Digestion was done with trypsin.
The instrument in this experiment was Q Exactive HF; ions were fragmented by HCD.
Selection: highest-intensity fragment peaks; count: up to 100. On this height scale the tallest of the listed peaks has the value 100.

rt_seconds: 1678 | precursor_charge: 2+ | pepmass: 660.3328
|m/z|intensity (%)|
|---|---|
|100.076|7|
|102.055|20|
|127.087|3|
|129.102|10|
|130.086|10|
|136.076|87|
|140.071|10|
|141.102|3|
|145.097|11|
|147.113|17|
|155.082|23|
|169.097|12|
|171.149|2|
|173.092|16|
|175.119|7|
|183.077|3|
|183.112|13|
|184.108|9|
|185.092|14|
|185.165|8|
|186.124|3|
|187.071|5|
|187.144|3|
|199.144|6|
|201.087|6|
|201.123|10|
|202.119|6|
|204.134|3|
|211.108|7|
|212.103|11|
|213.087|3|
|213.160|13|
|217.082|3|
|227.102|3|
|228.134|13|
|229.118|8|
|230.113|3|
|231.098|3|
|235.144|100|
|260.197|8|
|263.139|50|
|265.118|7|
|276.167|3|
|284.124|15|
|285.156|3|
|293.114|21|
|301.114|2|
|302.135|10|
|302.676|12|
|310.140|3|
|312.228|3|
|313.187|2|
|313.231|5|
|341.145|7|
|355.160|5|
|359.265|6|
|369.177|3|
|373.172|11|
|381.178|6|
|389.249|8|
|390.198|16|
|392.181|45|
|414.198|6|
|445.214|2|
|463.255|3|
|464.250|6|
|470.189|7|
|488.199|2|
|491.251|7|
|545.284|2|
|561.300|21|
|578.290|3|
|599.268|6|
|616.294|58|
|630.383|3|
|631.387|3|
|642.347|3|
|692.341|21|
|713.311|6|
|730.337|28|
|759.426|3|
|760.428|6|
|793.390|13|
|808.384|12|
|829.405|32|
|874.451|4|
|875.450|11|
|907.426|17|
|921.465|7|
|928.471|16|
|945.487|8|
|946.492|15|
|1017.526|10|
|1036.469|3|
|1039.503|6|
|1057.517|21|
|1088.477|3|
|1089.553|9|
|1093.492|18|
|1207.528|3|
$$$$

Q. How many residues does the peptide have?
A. 11 residues in total.

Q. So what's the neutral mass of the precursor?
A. (m/z − 1.00728) × 2 = 1318.651 Da.

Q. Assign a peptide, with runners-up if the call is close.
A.
#1 VYEVVNPENEK [very high]

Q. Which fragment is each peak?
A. y1 = 147.113, y3 = 390.198, y5 = 616.294, y6 = 730.337, y7 = 829.405, y8 = 928.471, y9 = 1057.517, b2 = 263.139, b3 = 392.181, b4 = 491.251, y1-H2O = 129.102, y1-NH3 = 130.086, y3-NH3 = 373.172, y5-NH3 = 599.268, y6-NH3 = 713.311, y9-H2O = 1039.503, a2 = 235.144, a4 = 463.255, int. VV-CO = 171.149, int. NP-CO = 184.108, int. VV = 199.144, int. EV-CO = 201.123, int. EV-H2O = 211.108, int. NP = 212.103, int. PE = 227.102, int. EV = 229.118, int. YE-CO = 265.118, int. YE = 293.114, int. VVN = 313.187, int. NPE = 341.145, int. PENE = 470.189, imm(E) = 102.055, imm(Y) = 136.076